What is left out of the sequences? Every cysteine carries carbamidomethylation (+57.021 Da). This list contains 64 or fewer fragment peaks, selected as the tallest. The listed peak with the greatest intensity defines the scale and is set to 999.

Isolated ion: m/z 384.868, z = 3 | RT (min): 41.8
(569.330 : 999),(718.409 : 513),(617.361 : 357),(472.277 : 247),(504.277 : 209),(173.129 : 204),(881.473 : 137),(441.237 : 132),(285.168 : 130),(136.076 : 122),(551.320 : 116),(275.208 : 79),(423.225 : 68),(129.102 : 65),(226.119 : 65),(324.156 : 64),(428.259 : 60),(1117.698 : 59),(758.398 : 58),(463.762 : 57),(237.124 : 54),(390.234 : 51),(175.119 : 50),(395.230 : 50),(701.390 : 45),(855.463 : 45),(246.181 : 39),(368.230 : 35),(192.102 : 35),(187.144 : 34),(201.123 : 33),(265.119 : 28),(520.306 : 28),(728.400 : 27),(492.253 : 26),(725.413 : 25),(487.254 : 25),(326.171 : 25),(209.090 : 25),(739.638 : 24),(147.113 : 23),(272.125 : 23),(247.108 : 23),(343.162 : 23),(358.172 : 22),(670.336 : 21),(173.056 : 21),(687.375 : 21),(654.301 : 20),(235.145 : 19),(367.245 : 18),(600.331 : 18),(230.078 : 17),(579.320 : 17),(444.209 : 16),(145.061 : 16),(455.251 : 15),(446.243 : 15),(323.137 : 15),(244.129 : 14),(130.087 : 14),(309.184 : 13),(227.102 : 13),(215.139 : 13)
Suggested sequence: DGVYTLNDKK (99%)
Mods: none
Chemical formula: C50H81N13O18
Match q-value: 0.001
Precursor neutral mass: 1151.582 Da
Specificity: one end was not made by the enzyme
Matched peaks:
* 147.11 = y1
* 275.21 = y2
* 390.23 = y3
* 504.28 = y4
* 617.36 = y5
* 309.18 = y5(2+)
* 718.41 = y6
* 881.47 = y7
* 441.24 = y7(2+)
* 173.06 = b2
* 272.13 = b3
* 129.10 = y1-H2O
* 130.09 = y1-NH3
* 487.25 = y4-NH3
* 600.33 = y5-NH3
* 145.06 = a2
* 244.13 = a3
* 343.16 = int. LND
* 358.17 = int. NDK
* 444.21 = int. TLND
* 136.08 = imm. Y

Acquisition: Sampled organism(s): Homo sapiens. Experimental condition: material: synovial tissue biopsy; clinical group: rheumatoid arthritis, lymphoid pathotype; treatment: none (treatment-naive); extract: total proteome. Digestion: trypsin. The experiment used Q Exactive as its mass spectrometer.